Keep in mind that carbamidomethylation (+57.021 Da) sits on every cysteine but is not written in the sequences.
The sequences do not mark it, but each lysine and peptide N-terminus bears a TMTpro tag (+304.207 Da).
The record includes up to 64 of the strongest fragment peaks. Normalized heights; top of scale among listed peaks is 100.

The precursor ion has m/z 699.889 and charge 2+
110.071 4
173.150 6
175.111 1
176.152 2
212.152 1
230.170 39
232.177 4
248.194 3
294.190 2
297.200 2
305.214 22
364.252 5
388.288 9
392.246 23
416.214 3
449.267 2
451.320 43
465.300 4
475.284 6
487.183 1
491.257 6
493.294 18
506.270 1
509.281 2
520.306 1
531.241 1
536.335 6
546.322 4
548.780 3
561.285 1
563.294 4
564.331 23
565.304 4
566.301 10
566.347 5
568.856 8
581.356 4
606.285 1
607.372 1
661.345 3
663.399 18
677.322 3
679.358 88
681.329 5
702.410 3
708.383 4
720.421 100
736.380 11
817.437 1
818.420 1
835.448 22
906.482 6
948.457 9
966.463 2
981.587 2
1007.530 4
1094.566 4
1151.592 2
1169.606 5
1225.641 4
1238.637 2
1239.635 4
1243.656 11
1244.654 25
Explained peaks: 451.320 [y1 +K], 566.347 [y2 +D], 663.399 [y3 +P], 720.421 [y4 +G], 835.448 [y5 +N[+0.9840]], 906.482 [y6 +A], 1007.530 [y7 +T], 392.246 [b1 +S], 493.294 [b2 +T], 564.331 [b3 +A], 679.358 [b4 +N[+0.9840]], 736.380 [b5 +G], 948.457 [b7 +PD], 702.410 [y4-H2O], 817.437 [y5-H2O], 818.420 [y5-NH3], 475.284 [b2-H2O], 546.322 [b3-H2O], 661.345 [b4-H2O], 364.252 [a1], 465.300 [a2], 536.335 [a3], 708.383 [a5], 305.214 [tag ion]
Top candidate: STAN[+0.9840]GPDK [high]
Mods: deamidation on N4 | Elemental formula: C47[13C]14H101N11[15N]4O21 | Monoisotopic mass: 1397.7648 Da | Bonds covered: 7 of 7 | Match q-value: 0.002 | From protein: Gem-associated protein 5 (GEMIN5, Q8TEQ6) | Residues the ladder does not order: none

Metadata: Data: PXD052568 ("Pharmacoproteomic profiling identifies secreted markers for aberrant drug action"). Species sampled: Homo sapiens. Enzyme used for proteolysis: trypsin.